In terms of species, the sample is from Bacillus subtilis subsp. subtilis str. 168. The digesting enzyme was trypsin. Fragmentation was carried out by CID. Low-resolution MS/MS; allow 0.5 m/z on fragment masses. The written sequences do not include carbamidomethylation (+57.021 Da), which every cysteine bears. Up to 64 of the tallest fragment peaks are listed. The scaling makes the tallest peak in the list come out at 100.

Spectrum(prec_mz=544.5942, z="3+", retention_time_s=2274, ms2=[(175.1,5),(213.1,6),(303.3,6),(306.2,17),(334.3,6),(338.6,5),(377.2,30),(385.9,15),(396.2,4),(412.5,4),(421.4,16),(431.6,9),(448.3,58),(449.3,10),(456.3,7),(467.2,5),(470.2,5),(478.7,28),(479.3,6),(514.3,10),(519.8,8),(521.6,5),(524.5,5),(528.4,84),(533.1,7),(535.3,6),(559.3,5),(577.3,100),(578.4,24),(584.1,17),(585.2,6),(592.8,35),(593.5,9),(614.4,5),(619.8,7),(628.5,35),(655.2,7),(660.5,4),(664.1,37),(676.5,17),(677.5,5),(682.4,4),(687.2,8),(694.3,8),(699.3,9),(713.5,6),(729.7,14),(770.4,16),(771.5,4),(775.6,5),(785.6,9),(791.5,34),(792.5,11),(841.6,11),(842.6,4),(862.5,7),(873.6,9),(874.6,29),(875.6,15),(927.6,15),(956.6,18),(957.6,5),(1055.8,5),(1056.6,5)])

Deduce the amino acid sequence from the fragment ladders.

The precursor ion (m/z 544.5942, charge 3+) has a neutral mass of 1630.761 Da.

y series, read from the C-terminus, beginning at water plus a proton (19.018):
y1 175.1: +156.1 = R
y2 306.2: +131.1 = M
y3 377.2: +71.0 = A
y4 448.3: +71.1 = A
y5 577.3: +129.0 = E
y6 676.5: +99.2 = V
y7 791.5: +115.0 = D
y8 862.5: +71.0 = A
Gap from the last y ion to MH+: 769.3 = an unassigned stretch

b ions read from the N-terminal end; the starting point is a proton (1.007):
b? 699.3: +698.3 = an unassigned stretch
b? 770.4: +71.1 = A
b? 841.6: +71.2 = A
b? 956.6: +115.0 = D

The steps fix <gap 698.3>AADVEAAMR, where a mass stands for residues that they leave open.

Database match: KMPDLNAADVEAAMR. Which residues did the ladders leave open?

698.3 Da is KMPDLN, whose residues add up to 698.342.
Peptide mass: 1630.781 Da (calculated).

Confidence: 0.90
What each peak is: 175.1 = y1, 306.2 = y2, 377.2 = y3, 448.3 = y4, 577.3 = y5, 676.5 = y6, 791.5 = y7, 396.2 = y7^2+, 862.5 = y8, 467.2 = y9^2+, 524.5 = y10^2+, 699.3 = b6, 770.4 = b7, 385.9 = b7^2+, 841.6 = b8, 421.4 = b8^2+, 956.6 = b9, 478.7 = b9^2+, 528.4 = b10^2+, 592.8 = b11^2+, 628.5 = b12^2+, 664.1 = b13^2+, 729.7 = b14^2+, 559.3 = y5-18, 682.4 = b6-17, 449.3 = y4 isotope, 578.4 = y5 isotope, 677.5 = y6 isotope, 771.5 = b7 isotope, 792.5 = y7 isotope, 842.6 = b8 isotope, 957.6 = b9 isotope